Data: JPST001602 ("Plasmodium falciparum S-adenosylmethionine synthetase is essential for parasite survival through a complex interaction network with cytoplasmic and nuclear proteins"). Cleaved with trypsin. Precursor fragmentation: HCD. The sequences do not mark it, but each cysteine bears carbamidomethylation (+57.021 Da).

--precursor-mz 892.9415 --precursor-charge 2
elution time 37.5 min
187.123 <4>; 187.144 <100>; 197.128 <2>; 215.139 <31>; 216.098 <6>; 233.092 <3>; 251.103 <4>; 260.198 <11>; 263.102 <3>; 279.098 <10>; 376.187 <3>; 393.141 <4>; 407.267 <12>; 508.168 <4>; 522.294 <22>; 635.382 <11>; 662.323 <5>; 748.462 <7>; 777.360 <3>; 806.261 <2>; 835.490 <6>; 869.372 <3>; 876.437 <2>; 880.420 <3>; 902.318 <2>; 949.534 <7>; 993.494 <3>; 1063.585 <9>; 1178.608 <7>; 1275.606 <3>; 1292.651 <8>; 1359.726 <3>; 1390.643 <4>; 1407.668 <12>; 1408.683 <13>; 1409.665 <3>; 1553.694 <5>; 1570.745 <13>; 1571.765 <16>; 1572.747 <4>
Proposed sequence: TIYDNDNNSLIDFIK [99%]
Modifications: none | Error: +3.1 ppm | Matched intensity: 78% | Bonds covered: 12 of 14
Peaks accounted for: [(260.20, "y2"), (407.27, "y3"), (522.29, "y4"), (635.38, "y5"), (748.46, "y6"), (835.49, "y7"), (949.53, "y8"), (1063.59, "y9"), (1178.61, "y10"), (1292.65, "y11"), (1407.67, "y12"), (1570.75, "y13"), (215.14, "b2"), (1390.64, "y12-NH3"), (777.36, "y13-NH3²⁺"), (197.13, "b2-H2O"), (187.14, "a2"), (251.10, "int YD-CO"), (263.10, "int DF"), (279.10, "int YD"), (376.19, "int IDF"), (393.14, "int YDN"), (508.17, "int YDND")]